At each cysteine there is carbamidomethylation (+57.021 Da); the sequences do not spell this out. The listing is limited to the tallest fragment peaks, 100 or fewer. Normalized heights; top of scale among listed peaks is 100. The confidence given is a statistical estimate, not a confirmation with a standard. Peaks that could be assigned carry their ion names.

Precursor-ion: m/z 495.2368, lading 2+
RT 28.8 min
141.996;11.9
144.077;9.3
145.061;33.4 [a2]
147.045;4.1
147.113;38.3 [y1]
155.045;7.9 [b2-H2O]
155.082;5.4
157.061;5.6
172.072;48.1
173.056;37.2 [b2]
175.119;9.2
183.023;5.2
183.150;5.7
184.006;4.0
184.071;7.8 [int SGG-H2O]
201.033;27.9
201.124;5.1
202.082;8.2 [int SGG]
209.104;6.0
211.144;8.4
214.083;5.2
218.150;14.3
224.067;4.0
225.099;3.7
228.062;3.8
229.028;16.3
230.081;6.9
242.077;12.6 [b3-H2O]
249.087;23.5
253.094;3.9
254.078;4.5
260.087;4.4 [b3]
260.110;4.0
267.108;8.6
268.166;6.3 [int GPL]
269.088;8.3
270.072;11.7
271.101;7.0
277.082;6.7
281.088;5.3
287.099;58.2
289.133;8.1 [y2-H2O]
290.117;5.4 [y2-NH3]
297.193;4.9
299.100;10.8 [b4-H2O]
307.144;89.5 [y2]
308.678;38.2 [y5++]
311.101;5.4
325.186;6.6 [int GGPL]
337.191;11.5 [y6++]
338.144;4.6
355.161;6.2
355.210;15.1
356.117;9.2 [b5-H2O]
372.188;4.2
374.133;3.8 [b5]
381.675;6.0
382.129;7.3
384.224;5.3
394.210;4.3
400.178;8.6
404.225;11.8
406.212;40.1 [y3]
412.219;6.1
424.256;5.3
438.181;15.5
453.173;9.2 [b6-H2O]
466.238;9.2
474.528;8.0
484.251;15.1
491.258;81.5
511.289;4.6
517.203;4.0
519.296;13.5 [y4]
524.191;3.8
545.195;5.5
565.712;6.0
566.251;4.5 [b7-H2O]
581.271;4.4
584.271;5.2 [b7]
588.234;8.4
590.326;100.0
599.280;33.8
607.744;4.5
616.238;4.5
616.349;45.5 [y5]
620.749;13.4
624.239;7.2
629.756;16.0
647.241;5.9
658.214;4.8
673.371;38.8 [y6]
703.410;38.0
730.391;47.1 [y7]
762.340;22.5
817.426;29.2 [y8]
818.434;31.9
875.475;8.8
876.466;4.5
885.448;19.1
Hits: {"GDSGGPLVCK": "probable, 90%"}
Mods: only the fixed ones; Theoretical neutral mass: 988.4648 Da; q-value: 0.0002; Order not fixed by the main ion series: G1-D2
Probably co-isolated: NGDIVSSAAR, charge 2, m/z 495.26; its peaks: b2 172.072, y1 175.119, b3 287.099, y4 404.225, y5 491.258, y6 590.326, y7 703.410, y8 818.434

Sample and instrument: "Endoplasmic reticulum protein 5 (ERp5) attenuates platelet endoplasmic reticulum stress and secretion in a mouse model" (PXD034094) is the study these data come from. This sample is of Mus musculus origin. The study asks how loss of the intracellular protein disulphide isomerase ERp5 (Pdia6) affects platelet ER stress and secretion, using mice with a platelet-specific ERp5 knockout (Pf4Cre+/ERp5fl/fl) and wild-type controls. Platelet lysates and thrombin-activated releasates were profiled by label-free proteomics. The sample: genotype: wild type; material: platelet releasate; treatment: thrombin 0.5 U/ml; time: 5 min; sex: male. Digestion protease: trypsin. Run on Q Exactive HF, fragmented with HCD.